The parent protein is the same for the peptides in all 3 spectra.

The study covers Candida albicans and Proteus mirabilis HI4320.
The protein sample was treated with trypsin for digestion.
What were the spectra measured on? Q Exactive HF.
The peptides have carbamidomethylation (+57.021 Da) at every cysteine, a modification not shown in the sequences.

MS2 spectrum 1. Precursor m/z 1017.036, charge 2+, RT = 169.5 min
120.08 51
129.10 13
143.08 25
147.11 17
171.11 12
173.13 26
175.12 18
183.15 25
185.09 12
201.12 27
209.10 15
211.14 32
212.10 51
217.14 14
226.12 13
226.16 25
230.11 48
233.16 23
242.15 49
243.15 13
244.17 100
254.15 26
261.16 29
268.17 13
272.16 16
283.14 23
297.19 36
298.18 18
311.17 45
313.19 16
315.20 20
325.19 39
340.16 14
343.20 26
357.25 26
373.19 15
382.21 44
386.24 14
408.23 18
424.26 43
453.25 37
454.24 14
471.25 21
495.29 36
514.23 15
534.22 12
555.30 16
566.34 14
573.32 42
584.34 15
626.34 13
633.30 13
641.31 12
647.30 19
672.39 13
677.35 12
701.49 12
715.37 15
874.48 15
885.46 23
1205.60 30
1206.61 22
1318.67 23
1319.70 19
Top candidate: AASIAGLMITTEAMVTDLPK, 99%
Fragment assignments:
129.10,y1-18
143.08,b2
147.11,y1
212.10,b3-18
226.16,y2-18
230.11,b3
242.15,int IAG
244.17,y2
325.19,b4-18
343.20,b4
357.25,y3
373.19,int AGLM
453.25,b6-18
471.25,b6
566.34,b7-18
573.32,y5
584.34,b7
672.39,y6
715.37,b8
874.48,y8
1205.60,y11
1318.67,y12

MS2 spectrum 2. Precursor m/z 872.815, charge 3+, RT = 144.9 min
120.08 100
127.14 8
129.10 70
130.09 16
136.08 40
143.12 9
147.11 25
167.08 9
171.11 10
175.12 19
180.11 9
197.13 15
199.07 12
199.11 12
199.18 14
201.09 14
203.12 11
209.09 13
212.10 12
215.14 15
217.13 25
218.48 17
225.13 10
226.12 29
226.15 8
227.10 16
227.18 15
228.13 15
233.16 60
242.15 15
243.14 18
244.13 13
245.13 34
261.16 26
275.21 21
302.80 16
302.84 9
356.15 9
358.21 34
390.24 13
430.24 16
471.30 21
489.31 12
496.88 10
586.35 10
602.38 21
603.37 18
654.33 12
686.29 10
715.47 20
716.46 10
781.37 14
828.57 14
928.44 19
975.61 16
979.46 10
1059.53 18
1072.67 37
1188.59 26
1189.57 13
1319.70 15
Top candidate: FINKPETGTAELENPFILLVDKK, 99%
Fragment assignments:
120.08,immonium F
129.10,y1-18
130.09,y1-17
147.11,y1
233.16,a2
261.16,b2
275.21,y2
358.21,int PFI
390.24,y3
471.30,y4-18
489.31,y4
602.38,y5
715.47,y6
828.57,y7
975.61,y8
1059.53,b10
1072.67,y9
1188.59,b11

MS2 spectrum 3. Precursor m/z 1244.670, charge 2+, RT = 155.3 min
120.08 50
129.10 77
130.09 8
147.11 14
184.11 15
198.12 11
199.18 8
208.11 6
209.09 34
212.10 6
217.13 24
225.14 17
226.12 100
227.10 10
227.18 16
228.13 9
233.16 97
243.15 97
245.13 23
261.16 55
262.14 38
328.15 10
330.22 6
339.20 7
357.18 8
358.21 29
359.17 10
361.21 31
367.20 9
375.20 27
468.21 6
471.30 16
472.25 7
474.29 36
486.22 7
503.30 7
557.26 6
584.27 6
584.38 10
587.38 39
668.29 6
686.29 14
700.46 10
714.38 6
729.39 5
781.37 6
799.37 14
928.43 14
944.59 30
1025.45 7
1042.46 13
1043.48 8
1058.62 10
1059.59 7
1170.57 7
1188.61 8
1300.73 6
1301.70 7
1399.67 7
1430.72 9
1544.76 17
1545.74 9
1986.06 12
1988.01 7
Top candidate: FINKPETGTAELENPFILLVDK, 99%
Fragment assignments:
120.08,immonium F
129.10,y1-18
130.09,y1-17
147.11,y1
184.11,int NP-28
199.18,int IL-28
209.09,int PE-18
212.10,int NP
217.13,int PF-28
227.10,int PE
227.18,int IL
228.13,int IN
233.16,a2
243.15,b2-18
245.13,int PF
261.16,b2
262.14,y2
328.15,int PET
357.18,int LEN
358.21,int PFI
359.17,int NPF
361.21,y3
375.20,b3
471.30,int PFIL
472.25,int NPFI
474.29,y4
486.22,int ELEN
503.30,b4
557.26,int PETGTA
584.38,int PFILL
587.38,y5
700.46,y6
729.39,b6
944.59,y8
1058.62,y9
1170.57,b11-18
1188.61,b11
1300.73,y11
1430.72,b13
1544.76,b14
1986.06,y18

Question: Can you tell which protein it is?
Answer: Chaperonin GroEL (groEL, B4EXE2, Proteus mirabilis).

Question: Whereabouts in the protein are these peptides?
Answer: FINKPETGTAELENPFILLVDK (204-225), FINKPETGTAELENPFILLVDKK (204-226), AASIAGLMITTEAMVTDLPK (507-526).

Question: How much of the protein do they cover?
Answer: 43/548 residues (8%).